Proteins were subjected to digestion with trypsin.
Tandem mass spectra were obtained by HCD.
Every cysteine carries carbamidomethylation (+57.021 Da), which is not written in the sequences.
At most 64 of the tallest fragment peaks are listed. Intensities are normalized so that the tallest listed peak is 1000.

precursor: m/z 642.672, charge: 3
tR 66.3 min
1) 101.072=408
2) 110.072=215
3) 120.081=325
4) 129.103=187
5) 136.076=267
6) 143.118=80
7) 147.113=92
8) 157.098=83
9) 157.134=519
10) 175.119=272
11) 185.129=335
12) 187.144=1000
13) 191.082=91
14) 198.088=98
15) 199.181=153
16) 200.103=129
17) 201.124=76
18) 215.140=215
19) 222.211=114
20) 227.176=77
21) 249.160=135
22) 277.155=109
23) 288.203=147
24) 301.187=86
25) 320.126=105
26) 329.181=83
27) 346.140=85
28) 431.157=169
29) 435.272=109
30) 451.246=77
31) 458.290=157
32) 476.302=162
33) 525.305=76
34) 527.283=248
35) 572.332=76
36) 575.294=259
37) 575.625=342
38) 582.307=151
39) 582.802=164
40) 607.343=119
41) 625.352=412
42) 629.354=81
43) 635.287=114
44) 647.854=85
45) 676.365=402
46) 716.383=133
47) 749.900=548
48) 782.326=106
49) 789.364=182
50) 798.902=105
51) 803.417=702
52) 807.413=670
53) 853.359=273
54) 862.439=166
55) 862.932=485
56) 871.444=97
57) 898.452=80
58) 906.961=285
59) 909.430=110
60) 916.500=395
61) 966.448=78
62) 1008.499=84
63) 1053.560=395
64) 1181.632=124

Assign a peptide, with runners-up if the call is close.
{"IAQN(+0.98)FGLQHLSSGHFLR": "very strong"}

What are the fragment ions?
ion	m/z
Q immonium	101.07
H immonium	110.07
F immonium	120.08
a2	157.13
y1	175.12
b2	185.13
internal AQ	200.10
internal LS	201.12
y2	288.20
internal N(+0.98)FG	320.13
y3	435.27
y9++	527.28
y4	572.33
y10-H2O++	582.31
y10-NH3++	582.80
y5	629.35
y11++	647.85
y12++	676.37
y6	716.38
y13++	749.90
y14-NH3++	798.90
y7	803.42
y14++	807.41
y15-H2O++	862.44
y15-NH3++	862.93
y15++	871.44
y16-NH3++	898.45
y16++	906.96
y8	916.50
y9	1053.56

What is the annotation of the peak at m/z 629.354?
The annotation at m/z 629.354 is y5, which stands for the last 5 residues (GHFLR), charge 1+.

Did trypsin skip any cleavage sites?
No site was missed.

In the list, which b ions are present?
b2.

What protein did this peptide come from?
Adenylate kinase 4, mitochondrial (AK4, P27144), residues 25 to 41.